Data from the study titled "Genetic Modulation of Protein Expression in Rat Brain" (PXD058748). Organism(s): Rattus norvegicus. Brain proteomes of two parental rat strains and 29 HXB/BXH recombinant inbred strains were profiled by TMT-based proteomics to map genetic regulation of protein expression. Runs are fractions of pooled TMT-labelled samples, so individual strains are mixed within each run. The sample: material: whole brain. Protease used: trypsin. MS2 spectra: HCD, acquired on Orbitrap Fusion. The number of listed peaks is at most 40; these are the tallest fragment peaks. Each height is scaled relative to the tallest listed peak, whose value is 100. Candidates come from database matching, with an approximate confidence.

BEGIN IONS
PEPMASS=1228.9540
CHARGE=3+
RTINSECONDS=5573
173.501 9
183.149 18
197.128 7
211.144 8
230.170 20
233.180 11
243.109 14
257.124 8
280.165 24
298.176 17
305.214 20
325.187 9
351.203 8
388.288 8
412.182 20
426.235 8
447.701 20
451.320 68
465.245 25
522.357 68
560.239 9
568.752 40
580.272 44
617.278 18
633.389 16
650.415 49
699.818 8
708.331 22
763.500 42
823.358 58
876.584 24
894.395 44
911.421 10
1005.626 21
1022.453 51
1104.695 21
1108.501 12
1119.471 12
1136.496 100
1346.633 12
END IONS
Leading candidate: [TMTpro]-C[Carbamidomethyl]DQDAQNPLSAGLQGAC[Carbamidomethyl]LM[Oxidation]ETVELLQAK[TMTpro], 99%
Elemental formula: C142[13C]14H260N38[15N]4O53S3
Precursor error: -1.4 ppm
Intensity explained: 81%
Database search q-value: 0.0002
Organism: Rattus norvegicus
Neutral mass: 3683.840 Da
Order not shown by the fragments: P8-L9, S10-T21
Interpreted peaks: 183.15 is int(PL-CO), 211.14 is int(PL), 243.11 is int(QN), 257.12 is int(QGA), 280.17 is int(PLS-H2O), 298.18 is int(PLS), 305.21 is intact tag, 325.19 is int(NPL), 426.24 is int(PLSAG), 451.32 is y1, 465.25 is b1, 522.36 is y2, 580.27 is b2, 633.39 is y3-NH3, 650.42 is y3, 708.33 is b3, 763.50 is y4, 823.36 is b4, 876.58 is y5, 894.40 is b5, 1005.63 is y6, 1022.45 is b6, 1104.70 is y7, 1108.50 is a7, 1119.47 is b7-NH3, 1136.50 is b7, 1346.63 is b9